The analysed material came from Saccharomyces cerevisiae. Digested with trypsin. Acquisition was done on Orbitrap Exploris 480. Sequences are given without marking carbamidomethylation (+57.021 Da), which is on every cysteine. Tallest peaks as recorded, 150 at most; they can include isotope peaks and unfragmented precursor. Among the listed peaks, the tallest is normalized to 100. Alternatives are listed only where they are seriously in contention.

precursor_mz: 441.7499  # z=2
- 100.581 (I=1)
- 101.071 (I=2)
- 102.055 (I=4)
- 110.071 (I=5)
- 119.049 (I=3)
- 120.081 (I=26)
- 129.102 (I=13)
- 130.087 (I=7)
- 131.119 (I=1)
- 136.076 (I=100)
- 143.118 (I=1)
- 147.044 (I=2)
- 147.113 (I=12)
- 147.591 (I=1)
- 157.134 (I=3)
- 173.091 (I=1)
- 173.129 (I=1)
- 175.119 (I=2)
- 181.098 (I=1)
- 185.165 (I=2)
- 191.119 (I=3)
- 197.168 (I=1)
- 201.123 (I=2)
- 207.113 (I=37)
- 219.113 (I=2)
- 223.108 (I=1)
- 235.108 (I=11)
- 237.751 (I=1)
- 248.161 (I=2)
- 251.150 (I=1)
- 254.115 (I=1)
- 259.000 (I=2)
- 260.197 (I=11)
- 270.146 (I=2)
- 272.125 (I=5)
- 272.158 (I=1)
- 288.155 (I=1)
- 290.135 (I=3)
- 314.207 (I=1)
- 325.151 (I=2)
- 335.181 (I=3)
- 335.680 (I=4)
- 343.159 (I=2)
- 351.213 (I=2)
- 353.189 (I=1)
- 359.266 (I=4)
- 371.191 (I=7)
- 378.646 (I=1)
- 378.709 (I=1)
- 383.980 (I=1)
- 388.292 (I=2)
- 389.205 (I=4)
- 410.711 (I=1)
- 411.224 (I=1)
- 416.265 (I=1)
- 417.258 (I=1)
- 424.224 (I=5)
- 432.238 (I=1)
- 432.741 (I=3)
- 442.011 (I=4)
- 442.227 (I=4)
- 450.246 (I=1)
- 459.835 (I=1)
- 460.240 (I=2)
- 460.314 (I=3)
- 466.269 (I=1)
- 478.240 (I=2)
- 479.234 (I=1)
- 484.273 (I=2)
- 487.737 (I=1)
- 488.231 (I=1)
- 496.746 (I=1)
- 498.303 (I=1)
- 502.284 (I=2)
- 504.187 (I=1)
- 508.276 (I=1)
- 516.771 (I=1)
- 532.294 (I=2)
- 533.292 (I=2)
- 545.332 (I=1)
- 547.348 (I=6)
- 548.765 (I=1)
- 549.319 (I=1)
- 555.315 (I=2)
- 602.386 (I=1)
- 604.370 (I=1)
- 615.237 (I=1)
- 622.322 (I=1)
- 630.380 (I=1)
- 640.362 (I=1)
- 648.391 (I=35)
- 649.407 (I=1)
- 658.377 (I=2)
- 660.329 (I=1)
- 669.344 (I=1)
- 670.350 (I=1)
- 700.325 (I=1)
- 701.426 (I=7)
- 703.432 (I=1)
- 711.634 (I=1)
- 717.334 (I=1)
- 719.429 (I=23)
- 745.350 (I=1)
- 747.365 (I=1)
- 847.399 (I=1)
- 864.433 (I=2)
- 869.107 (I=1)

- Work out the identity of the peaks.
  y1 (147.113); y2 (260.197); y3 (359.266); y4 (460.314); y5 (547.348); y6 (648.391); y7 (719.429); b2 (235.108); y1-H2O (129.102); y1-NH3 (130.087); y6-H2O (630.380); y7-H2O (701.426); y7-H2O++ (351.213); a2 (207.113); precursor-H2O++ (432.741); internal AT (173.091); internal TV-CO (173.129); internal TV (201.123); internal STV-H2O (270.146); internal TST-H2O (272.125); internal STV (288.155); internal TST (290.135); internal TVL (314.207); internal TSTV (389.205); imm Y (136.076)

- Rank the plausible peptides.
  YATSTVLK (99%)

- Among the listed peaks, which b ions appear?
  b2.

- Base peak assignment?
  Peak m/z 136.076 -> imm Y: the immonium ion of tyrosine.

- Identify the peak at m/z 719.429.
  The signal at m/z 719.429 is annotated y7: the last 7 residues (ATSTVLK), charge 1+.